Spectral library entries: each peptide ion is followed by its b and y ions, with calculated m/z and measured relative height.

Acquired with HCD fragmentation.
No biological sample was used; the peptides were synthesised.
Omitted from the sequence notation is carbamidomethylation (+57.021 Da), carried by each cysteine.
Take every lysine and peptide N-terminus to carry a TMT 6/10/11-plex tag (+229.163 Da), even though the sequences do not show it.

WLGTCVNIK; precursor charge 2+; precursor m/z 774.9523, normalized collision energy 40
376.276   100% y1; 416.250   78% b1; 489.360   30% y2; 529.334   28% b2; 586.355   22% b3; 603.403   32% y3; 687.403   15% b4; 702.471   14% y4; 847.433   30% b5; 862.502   14% y5;
946.502   15% b6; 963.549   10% y6; 1020.571   28% y7; 1060.545   29% b7; 1133.655   23% y8; 1173.629   8% b8

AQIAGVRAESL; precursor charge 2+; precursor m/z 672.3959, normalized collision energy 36
132.102   10% y1; 219.134   24% y2; 301.207   47% b1; 429.266   42% b2; 463.293   60% b7 2+; 498.811   10% b8 2+; 542.350   50% b3; 563.333   100% b9 2+; 575.315   6% y5; 606.849   35% b10 2+;
613.387   37% b4; 670.409   56% b5; 674.383   3% y6; 731.405   18% y7; 769.477   29% b6; 802.442   31% y8; 915.526   26% y9; 1043.584   56% y10

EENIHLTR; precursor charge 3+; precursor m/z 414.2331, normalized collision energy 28
175.119   15% y1; 263.658   64% y4 2+; 276.167   23% y2; 320.200   8% y5 2+; 359.213   9% b1; 377.222   3% y6 2+; 389.251   99% y3; 426.724   19% b5 2+; 441.743   2% y7 2+; 483.266   3% b6 2+;
488.255   29% b2; 526.310   76% y4; 533.790   2% b7 2+; 602.298   100% b3; 639.394   3% y5; 715.382   45% b4; 753.437   1% y6; 882.479   2% y7

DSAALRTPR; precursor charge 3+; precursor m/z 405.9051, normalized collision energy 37
136.589   2% y2 2+; 175.119   48% y1; 272.172   29% y2; 321.706   5% y5 2+; 345.197   26% b1; 357.224   3% y6 2+; 373.219   29% y3; 392.743   5% y7 2+; 422.248   22% b6 2+; 432.229   72% b2;
436.259   75% y8 2+; 472.772   11% b7 2+; 503.266   100% b3; 574.303   79% b4; 687.387   11% b5

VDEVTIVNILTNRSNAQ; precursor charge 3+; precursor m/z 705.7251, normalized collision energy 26
147.076   70% y1; 218.114   40% y2; 615.333   20% y11 2+; 773.424   30% b5; 790.380   80% y7; 848.993   40% b13 2+; 886.508   70% b6; 903.464   100% y8; 949.531   40% b15 2+; 985.049   70% b16 2+;
1099.620   40% b8; 1130.591   20% y10